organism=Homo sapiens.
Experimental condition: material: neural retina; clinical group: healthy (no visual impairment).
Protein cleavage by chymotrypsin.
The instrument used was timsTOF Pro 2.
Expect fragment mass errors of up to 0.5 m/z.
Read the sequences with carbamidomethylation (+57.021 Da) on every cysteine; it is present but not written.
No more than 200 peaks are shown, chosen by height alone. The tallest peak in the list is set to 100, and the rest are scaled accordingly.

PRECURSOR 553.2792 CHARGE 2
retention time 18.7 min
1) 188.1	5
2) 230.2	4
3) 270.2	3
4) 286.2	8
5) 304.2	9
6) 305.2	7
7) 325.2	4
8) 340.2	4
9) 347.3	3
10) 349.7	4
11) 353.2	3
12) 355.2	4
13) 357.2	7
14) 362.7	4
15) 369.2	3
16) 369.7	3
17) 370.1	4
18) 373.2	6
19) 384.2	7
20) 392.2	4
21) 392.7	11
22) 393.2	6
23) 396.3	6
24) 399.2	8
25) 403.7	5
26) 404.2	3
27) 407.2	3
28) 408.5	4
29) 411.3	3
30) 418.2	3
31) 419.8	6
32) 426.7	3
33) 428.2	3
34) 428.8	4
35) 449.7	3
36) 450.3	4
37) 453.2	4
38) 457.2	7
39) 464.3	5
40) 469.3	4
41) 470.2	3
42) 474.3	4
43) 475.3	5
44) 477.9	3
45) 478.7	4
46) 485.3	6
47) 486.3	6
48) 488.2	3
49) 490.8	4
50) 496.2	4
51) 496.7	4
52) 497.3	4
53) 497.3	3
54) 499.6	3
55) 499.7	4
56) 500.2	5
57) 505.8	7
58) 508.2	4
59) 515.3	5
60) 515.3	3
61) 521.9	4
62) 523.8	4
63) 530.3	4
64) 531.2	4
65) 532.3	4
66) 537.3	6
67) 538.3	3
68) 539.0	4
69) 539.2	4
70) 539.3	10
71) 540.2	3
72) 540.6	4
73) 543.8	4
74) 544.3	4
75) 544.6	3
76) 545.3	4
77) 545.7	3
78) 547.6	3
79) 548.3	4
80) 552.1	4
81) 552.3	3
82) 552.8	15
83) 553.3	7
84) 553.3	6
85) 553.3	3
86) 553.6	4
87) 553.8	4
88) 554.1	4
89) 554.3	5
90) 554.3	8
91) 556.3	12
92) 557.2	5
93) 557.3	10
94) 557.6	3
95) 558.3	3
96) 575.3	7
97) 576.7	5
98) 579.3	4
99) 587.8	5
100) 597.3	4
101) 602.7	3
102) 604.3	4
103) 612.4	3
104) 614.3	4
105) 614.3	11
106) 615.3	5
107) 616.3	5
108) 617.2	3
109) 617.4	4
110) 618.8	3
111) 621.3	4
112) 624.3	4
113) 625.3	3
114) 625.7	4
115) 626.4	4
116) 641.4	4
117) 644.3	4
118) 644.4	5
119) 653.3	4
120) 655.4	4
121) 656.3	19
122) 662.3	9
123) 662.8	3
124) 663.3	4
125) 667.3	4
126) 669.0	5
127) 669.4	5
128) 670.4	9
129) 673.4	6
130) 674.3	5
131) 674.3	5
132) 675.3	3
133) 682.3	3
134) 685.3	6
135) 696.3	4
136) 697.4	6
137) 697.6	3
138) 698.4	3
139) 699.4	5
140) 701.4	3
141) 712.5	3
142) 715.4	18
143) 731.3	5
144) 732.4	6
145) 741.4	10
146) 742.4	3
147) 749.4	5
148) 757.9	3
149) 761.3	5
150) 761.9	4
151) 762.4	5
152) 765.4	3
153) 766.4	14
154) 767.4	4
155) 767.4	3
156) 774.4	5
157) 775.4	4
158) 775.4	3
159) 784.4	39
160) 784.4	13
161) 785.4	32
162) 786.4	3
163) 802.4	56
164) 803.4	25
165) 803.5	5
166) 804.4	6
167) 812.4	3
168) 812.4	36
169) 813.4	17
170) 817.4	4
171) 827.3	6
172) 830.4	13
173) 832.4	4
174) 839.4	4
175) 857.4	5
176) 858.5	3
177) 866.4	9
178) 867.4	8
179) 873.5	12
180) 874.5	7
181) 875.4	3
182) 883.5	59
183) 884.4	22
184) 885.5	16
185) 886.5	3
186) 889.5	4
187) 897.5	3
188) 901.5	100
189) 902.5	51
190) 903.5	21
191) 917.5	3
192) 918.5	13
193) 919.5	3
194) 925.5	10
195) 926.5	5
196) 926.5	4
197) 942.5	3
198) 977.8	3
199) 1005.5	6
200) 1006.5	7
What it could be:
1. VKEQETSVW: 99%
Mods: none
Chemical formula: C49H76N12O17
Calculated monoisotopic mass: 1104.5451 Da
Precursor error: -1.2 ppm
Backbone bonds with an ion: 6 of 8
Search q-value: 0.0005
Neutral mass: 1104.544 Da
Peaks accounted for:
y2 304.2
b3 357.2
b4 485.3
b5 614.3
b6 715.4
b7 802.4
b8 901.5
b7-H2O 784.4
b8-H2O 883.5
a8 873.5
b5+i 615.3
b7+i 803.4
b8+i 902.5